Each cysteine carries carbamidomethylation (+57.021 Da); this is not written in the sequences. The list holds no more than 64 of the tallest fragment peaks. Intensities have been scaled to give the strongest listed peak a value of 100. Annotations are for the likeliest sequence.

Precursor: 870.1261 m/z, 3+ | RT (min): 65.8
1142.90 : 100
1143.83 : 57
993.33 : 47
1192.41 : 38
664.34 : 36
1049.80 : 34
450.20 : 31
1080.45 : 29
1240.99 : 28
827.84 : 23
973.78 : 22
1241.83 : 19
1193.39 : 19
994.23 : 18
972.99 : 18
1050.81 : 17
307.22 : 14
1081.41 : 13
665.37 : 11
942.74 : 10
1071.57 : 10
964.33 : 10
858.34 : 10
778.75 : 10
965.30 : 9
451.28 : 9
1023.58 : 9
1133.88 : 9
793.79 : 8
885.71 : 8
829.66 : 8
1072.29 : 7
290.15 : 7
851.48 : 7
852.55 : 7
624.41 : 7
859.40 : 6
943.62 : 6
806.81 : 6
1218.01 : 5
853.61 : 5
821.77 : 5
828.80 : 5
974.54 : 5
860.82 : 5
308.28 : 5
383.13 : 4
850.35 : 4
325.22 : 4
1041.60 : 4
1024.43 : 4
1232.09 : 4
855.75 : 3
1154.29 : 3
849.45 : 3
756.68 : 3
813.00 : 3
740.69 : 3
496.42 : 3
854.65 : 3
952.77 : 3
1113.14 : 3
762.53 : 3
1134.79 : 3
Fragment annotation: 450.20: y3 +FQR, 664.34: y5 +VD, 1023.58: y8 +PFD, 778.75: y13++, 885.71: y15++ +LT, 942.74: y16++ +N, 993.33: y17++ +T, 1049.80: y18++ +L, 1142.90: y19++ +W, 1192.41: y20++ +V, 1240.99: y21++ +P, 827.84: y21+++, 325.22: b3 +KPV, 624.41: b5 +WL, 793.79: b14++, 972.99: b17++ +PFD, 1080.45: b19++ +VD, 307.22: b3-H2O, 451.28: y3 isotope, 665.37: y5 isotope, 1024.43: y8 isotope
Assignment: KPVWLTNLTGTAFRPFDVDFQR
Conf.: 0.99
Mods: none | Chemical formula: C122H182N32O32 | Monoisotopic mass: 2607.3598 Da | Intensity explained: 58% | Bond coverage: 11 of 21 | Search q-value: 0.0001 | From protein: [acyl-carrier-protein] S-malonyltransferase (Tb09.211.3020, Q38DK4) | Location: 411-432 | Organism: Trypanosoma brucei | Order not fixed by the main ion series: L8-T9, G10-R14, P15-D17, V18-D19, F20-R22

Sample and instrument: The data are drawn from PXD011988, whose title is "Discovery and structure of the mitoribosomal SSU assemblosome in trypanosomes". Sample: Trypanosoma brucei brucei TREU927. Sample conditions: strain: TREU927; material: affinity-purified mitoribosomal small subunit assembly intermediate. Digestion: trypsin. Spectrometer: LTQ Orbitrap Elite. Expect fragment mass errors of up to 0.5 m/z.